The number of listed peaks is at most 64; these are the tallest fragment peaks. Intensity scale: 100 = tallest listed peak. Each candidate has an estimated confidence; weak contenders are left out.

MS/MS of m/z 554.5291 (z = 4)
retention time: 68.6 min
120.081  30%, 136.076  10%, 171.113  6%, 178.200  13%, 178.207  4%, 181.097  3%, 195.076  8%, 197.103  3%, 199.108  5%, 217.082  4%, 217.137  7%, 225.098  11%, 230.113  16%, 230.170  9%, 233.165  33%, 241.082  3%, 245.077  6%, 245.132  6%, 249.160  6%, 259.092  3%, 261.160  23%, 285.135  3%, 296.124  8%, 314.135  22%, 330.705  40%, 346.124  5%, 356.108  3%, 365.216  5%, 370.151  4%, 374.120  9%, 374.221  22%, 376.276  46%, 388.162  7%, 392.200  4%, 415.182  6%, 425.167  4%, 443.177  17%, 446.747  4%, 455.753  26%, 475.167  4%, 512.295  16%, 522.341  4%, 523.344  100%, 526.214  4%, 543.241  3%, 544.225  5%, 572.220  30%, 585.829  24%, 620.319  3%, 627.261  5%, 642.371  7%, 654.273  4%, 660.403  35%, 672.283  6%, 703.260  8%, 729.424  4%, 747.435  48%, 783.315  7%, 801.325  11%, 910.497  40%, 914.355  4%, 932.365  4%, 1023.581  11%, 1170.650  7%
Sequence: TQPTDEEMLFIYSHFK(tmt) - very high, 99%
Chemical formula: C99[13C]4H152N21[15N]O30S
Calculated mass: 2214.0870 Da
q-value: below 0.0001
Protein: Acyl-CoA-binding protein (Dbi, P31786)
Location: 18-33
Species: Mus musculus
Neutral mass: 2214.087 Da
Stretches of unproven order: T1-Q2, P3-D5
Assigned peaks: 523.34 [y(2)] | 747.44 [y(4)] | 376.28 [y(1)] | 910.50 [y(5)] | 330.71 [y(3)++] | 660.40 [y(3)] | 233.17 [LF-CO internal] | 572.22 [PTDEE internal] | 120.08 [immonium F] | 455.75 [y(5)++] | 585.83 [y(7)++] | 261.16 [LF internal] | 374.22 [y(4)++] | 314.14 [PTD internal] | 443.18 [PTDE internal] | 230.11 [b(2)] | 512.30 [y(6)++] | 225.10 [SH internal] | 1023.58 [y(6)] | 801.33 [b(7)] | 136.08 [immonium Y] | 230.17 [cleaved tag] | 374.12 [DEE internal] | 703.26 [PTDEEM internal] | 296.12 [PTD-H2O internal] | 642.37 [y(8)++] | 217.14 [ML-CO internal] | 783.32 [b(7)-H2O] | 1170.65 [y(7)] | 388.16 [YSH internal] | 171.11 [PT-CO internal] | 672.28 [b(6)] | 245.08 [DE internal] | 245.13 [ML internal] | 365.22 [y(4)-H2O++] | 346.12 [TDE internal] | 199.11 [PT internal] | 217.08 [TD internal] | 932.37 [b(8)] | 392.20 [MLF internal] | 654.27 [b(6)-H2O] | 729.42 [y(4)-H2O] | 370.15 [YSH-H2O internal] | 526.21 [b(5)-NH3] | 475.17 [TDEE internal] | 914.36 [b(8)-H2O] | 446.75 [y(5)-H2O++] | 285.14 [HF internal] | 356.11 [DEE-H2O internal] | 197.10 [SH-CO internal] | 259.09 [EE internal] | 543.24 [b(5)] | 181.10 [PT-H2O internal] | 241.08 [EE-H2O internal]

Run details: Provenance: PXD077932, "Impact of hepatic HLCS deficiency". The biological source of the sample is Mus musculus. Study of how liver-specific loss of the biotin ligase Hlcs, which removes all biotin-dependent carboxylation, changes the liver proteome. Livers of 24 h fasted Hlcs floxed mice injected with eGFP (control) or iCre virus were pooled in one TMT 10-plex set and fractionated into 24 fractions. Conditions of this sample: run type: fraction series; material: liver; genotype: Hlcs floxed; time: 24 h fasted; tmt mix: eGFP-injected control and iCre-injected Hlcs liver knockout; fraction: 14. Proteins were proteolysed with trypsin. The instrument was Orbitrap Fusion Lumos, and the fragmentation method was HCD.